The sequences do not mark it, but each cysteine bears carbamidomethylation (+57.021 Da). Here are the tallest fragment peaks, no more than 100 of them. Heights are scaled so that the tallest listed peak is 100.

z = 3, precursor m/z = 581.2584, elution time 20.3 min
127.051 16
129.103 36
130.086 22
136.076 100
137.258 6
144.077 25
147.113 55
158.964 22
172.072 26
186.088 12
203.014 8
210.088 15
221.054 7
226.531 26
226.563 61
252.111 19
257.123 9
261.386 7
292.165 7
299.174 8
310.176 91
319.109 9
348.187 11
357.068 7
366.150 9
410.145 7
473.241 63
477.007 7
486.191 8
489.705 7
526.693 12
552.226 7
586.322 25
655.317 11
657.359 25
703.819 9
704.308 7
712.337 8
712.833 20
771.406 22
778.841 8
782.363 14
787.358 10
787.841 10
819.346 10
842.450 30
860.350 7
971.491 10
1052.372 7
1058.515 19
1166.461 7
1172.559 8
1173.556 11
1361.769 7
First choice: NGM[Oxidation]GGHNSEANALYYK - 0.99
Molecular formula: C73H108N22O26S
Calculated monoisotopic mass: 1740.7526 Da
Mass error: +0.5 ppm
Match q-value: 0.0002
Neutral mass: 1740.753 Da
Order not shown by the fragments: N1-G2
Ion assignments: 147.113 (y1), 310.176 (y2), 473.241 (y3), 586.322 (y4), 657.359 (y5), 771.406 (y6), 842.450 (y7), 971.491 (y8), 1058.515 (y9), 1172.559 (y10), 655.317 (y11^2), 712.337 (y13^2), 172.072 (b2), 319.109 (b3), 486.191 (b10^2), 129.103 (y1-18), 130.086 (y1-17), 292.165 (y2-18), 703.819 (y13-17^2), 144.077 (a2), 186.088 (internal AN), 252.111 (internal HN), 257.123 (internal ANA), 299.174 (internal NAL), 366.150 (internal GGHN), 136.076 (immonium Y), 1173.556 (y10 M+1)

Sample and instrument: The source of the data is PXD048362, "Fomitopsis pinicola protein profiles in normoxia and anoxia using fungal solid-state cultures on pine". The material is from Fomitopsis pinicola. Digestion was done with trypsin. Note that the instrument was Orbitrap Exploris 480.